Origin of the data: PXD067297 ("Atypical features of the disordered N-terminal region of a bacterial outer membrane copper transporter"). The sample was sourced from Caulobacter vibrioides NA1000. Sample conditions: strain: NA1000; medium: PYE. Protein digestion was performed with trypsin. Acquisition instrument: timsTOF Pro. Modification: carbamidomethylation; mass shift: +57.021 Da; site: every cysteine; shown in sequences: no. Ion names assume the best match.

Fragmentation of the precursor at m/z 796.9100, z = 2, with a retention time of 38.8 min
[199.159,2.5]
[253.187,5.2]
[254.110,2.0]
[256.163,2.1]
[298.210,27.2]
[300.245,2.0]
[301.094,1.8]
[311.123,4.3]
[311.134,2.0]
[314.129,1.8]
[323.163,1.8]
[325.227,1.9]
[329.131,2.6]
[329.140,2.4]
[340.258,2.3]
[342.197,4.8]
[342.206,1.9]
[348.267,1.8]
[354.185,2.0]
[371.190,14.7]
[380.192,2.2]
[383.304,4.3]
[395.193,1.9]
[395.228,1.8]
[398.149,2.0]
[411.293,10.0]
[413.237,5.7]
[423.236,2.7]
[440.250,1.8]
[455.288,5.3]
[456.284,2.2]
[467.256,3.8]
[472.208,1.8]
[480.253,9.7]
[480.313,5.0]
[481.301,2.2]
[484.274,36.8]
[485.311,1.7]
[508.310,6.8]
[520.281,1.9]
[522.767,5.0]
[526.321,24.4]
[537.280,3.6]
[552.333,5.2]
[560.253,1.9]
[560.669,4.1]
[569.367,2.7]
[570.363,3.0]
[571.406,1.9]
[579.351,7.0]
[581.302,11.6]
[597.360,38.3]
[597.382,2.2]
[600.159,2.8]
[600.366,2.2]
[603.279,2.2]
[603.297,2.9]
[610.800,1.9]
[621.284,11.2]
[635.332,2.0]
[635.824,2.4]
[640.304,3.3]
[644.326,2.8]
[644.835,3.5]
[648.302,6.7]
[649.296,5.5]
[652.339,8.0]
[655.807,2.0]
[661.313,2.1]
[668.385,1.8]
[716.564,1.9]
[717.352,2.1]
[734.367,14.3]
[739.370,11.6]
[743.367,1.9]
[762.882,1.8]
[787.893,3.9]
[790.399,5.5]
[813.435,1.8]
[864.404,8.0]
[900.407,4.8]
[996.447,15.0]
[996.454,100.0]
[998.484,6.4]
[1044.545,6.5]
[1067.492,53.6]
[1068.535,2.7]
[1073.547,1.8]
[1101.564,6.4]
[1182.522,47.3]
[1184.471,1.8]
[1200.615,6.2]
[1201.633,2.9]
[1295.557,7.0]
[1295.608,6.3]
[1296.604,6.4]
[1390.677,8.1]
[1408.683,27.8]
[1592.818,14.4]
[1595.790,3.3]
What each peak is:
| m/z | ion |
|---|---|
| 298.210 | b3 |
| 340.258 | int(ILL) |
| 411.293 | b4 |
| 413.237 | int(LLDA) |
| 423.236 | y3 |
| 455.288 | int(ILLD) |
| 480.253 | y4 |
| 508.310 | b5-H2O |
| 526.321 | b5 |
| 569.367 | a6 |
| 579.351 | b6-H2O |
| 581.302 | y5 |
| 597.360 | b6 |
| 648.302 | y12²⁺ |
| 652.339 | y6 |
| 739.370 | y7 |
| 787.893 | precursor-H2O²⁺ |
| 996.454 | y9 |
| 1067.492 | y10 |
| 1182.522 | y11 |
| 1295.608 | y12 |
| 1296.604 | y12 13C |
| 1390.677 | y13-H2O |
| 1408.683 | y13 |
Peptide call: AILLDAPCSATGTFR
Confidence in the match: 99%
Modified residues: only the fixed ones
Molecular formula: C69H113N19O22S
Error: +1.6 ppm
Explained intensity: 58%
Cleavages seen: 10 of 14
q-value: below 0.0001
Protein: 16S rRNA m5C methyltransferase RsmB (rsmB, A0A0H3C582)
Organism: Caulobacter vibrioides
Observed mass: 1591.805 Da
Residues the ladder does not order: A1-I2, P7-C8, T13-R15